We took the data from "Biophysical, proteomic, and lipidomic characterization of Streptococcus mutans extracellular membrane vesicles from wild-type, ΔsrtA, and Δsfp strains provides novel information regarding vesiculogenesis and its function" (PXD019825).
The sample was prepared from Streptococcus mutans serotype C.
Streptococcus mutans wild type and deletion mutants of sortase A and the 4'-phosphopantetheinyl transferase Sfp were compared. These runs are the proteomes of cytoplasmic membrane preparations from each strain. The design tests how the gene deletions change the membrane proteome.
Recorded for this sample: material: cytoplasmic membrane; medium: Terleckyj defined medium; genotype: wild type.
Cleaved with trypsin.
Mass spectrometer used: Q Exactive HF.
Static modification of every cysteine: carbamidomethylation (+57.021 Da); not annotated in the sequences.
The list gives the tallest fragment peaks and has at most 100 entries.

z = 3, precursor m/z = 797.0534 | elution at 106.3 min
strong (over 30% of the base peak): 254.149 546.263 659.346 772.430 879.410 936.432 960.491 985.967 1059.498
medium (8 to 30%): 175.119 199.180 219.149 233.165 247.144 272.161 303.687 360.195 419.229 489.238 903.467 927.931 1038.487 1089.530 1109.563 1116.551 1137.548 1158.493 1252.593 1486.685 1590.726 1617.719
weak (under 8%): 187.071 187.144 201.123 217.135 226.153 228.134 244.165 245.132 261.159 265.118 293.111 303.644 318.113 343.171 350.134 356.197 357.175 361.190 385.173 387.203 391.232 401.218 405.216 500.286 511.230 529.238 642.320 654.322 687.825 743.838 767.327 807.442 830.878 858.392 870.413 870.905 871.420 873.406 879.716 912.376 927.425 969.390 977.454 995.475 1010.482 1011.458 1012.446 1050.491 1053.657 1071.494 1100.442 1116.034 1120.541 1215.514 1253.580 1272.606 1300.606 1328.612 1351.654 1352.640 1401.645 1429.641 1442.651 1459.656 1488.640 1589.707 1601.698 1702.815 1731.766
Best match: GTIFVNPGTEVYEGMIIGENAR with a sodium ion in place of a proton (+21.982 Da) (unlocalised), 0.90
Protein: Large ribosomal subunit assembly factor BipA (typA, A0AAX1JZJ9) | Residues: 513-534 | Taxon: Streptococcus mutans
Ion assignments: y1 at 175.119, int EG at 187.071, int MI-28 at 217.135, int FV-28 at 219.149, int IF-28 at 233.165, a3 at 244.165, int MI at 245.132, int FV at 247.144, b3-18 at 254.149, int IF at 261.159, y5-17^2+ at 265.118, b3 at 272.161, int YE at 293.111, int EGM at 318.113, y3-17 at 343.171, int YEG at 350.134, y3 at 360.195, a4 at 391.232, b4-18 at 401.218, b4 at 419.229, y4 at 489.238, b5-18 at 500.286, y5-17 at 529.238, y5 at 546.263, y6-17 at 642.320, y6 at 659.346, y7 at 772.430, y15^2+ at 830.878, y16-18^2+ at 870.413, y16-17^2+ at 870.905, y16^2+ at 879.410, y8 at 903.467, y17-18^2+ at 927.425, y17-17^2+ at 927.931, y17^2+ at 936.432, y9 at 960.491, y18-17^2+ at 977.454, y18^2+ at 985.967, b10 at 1038.487, y19-18^2+ at 1050.491, y19^2+ at 1059.498, y10 at 1089.530, a11 at 1109.563, y20^2+ at 1116.034, b11-17 at 1120.541, b11 at 1137.548, y11 at 1252.593, b12 at 1300.606, y12 at 1351.654, b13 at 1429.641, b14 at 1486.685, b15 at 1617.719